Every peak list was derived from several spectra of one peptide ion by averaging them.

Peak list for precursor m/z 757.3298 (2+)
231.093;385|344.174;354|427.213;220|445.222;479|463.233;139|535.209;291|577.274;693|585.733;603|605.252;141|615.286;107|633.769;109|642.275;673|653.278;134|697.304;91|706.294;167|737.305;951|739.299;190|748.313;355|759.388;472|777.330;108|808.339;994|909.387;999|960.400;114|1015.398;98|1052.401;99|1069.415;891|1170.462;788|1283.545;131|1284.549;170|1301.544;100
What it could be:
#1 TEITC[Carbamidomethyl]TAC[Carbamidomethyl]GGHLGH 0.99
Mods: carbamidomethylation on C5 and carbamidomethylation on C8; Share of listed intensity explained: 87%; Order not fixed by the main ion series: T1-E2, H11-L12, G13-H14
Matched peaks: 463.233: y(4); 577.274: y(6); 737.305: y(7); 808.339: y(8); 909.387: y(9); 1069.415: y(10); 535.209: y(10)++; 1170.462: y(11); 585.733: y(11)++; 1283.545: y(12); 642.275: y(12)++; 231.093: b(2); 344.174: b(3); 445.222: b(4); 605.252: b(5); 706.294: b(6); 777.330: b(7); 1301.544: b(12); 427.213: b(4)-H2O; 748.313: precursor-H2O++; 1284.549: y(12) isotope

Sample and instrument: Origin (species): Zea mays. The technique used to fragment the peptides was CID.